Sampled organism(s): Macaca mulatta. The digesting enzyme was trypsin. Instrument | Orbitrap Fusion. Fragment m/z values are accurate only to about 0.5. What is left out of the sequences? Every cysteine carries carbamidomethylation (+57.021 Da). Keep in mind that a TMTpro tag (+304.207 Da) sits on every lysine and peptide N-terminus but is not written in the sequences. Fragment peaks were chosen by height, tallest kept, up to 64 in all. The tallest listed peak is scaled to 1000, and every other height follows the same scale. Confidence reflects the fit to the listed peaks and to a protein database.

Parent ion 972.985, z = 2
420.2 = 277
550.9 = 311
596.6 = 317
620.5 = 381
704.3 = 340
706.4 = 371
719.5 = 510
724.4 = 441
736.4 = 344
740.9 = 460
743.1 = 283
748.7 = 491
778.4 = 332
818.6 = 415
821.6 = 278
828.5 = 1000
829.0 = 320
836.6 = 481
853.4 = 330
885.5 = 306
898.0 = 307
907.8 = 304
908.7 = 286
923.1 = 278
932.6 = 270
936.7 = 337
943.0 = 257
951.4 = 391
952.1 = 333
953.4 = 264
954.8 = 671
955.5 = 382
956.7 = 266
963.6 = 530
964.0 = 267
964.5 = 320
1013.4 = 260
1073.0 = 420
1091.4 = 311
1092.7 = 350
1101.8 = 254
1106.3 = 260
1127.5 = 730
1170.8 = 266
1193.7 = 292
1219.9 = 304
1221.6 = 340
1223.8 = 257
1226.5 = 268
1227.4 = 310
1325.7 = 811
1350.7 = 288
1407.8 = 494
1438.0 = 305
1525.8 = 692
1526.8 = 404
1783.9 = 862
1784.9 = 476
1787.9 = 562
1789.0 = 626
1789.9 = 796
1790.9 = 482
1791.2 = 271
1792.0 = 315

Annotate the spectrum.
m/z 1325.7: y(11)
m/z 1127.5: y(9)
m/z 1525.8: y(13)
m/z 719.5: b(4)
m/z 1407.8: b(10)
m/z 724.4: y(6)
m/z 818.6: b(5)
m/z 1526.8: y(13)+i
m/z 620.5: b(3)
m/z 1092.7: b(7)
m/z 1221.6: b(8)
m/z 853.4: y(7)
m/z 1193.7: a(8)
m/z 1350.7: b(9)
m/z 420.2: b(1)
m/z 932.6: b(6)
m/z 1226.5: y(10)
m/z 964.0: precursor-18^2
m/z 1013.4: y(8)

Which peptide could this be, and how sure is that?
1) DSIVVNCEEGYSLR [very high, 99%]

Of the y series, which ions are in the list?
y6, y7, y8, y9, y10, y11 and y13.

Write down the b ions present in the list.
b1, b3, b4, b5, b6, b7, b8, b9 and b10.